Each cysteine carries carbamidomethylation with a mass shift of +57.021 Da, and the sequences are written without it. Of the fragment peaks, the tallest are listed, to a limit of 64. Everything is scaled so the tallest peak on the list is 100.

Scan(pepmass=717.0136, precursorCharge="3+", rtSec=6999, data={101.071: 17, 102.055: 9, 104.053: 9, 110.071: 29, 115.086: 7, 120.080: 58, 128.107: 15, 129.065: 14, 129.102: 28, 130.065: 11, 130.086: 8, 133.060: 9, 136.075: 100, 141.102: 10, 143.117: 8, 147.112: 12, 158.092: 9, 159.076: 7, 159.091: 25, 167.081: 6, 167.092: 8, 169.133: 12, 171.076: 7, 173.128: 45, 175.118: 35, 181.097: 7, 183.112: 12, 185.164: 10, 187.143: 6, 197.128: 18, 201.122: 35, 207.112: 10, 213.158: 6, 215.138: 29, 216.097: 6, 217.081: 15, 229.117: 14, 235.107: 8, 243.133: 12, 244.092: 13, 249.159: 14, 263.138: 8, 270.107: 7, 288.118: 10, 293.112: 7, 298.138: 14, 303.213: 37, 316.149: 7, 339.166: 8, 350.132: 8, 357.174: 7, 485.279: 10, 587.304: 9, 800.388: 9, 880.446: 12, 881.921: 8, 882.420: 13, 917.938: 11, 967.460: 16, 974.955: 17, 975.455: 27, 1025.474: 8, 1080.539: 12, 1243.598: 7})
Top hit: VTDAYLDQYLWYEADKR
Confidence: confident
Modifications: none; Molecular formula: C99H141N23O31; Error: +1.2 ppm; Cleavages seen: 10 of 16; Observed mass: 2148.019 Da; Order taken from the database: L6-Q8, W11-D15
Peak labels:
imm. Q: 101.071
imm. E: 102.055
imm. Y: 136.075
y1-17: 158.092
imm. W: 159.091
a2: 173.128
y1: 175.118
b2-18: 183.112
b2: 201.122
internal AY-28: 207.112
internal DQ-28: 216.097
internal TD: 217.081
internal LD: 229.117
internal AY: 235.107
internal DQ: 244.092
internal TDA-18: 270.107
internal TDA: 288.118
internal YE: 293.112
b3-18: 298.138
y2: 303.213
b3: 316.149
internal DAY: 350.132
internal LDQ: 357.174
y12(2+): 800.388
y13(2+): 881.921
y13(2+) isotope: 882.420
y7: 967.460
y15(2+): 974.955
y15(2+) isotope: 975.455
y16(2+): 1025.474
y8: 1080.539
y9: 1243.598

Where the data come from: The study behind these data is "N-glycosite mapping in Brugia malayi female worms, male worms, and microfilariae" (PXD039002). Sample organism: Brugia malayi. The study maps N-linked glycosylation sites across the proteome of the filarial parasite Brugia malayi at three host stages: adult female worms, adult male worms and microfilariae. Tryptic peptides were deglycosylated with PNGase F in 18O water, either without enrichment (total) or after Fbs1-GYR enrichment of N-glycopeptides. Each stage sample was a pooled lysate analysed in technical triplicate. Experimental condition: material: microfilariae; time: microfilariae; treatment: PNGase F deglycosylation in 18O water; extract: total tryptic peptides (no enrichment). Digestion was done with trypsin. For these measurements the instrument was Q Exactive and fragmentation was done by HCD.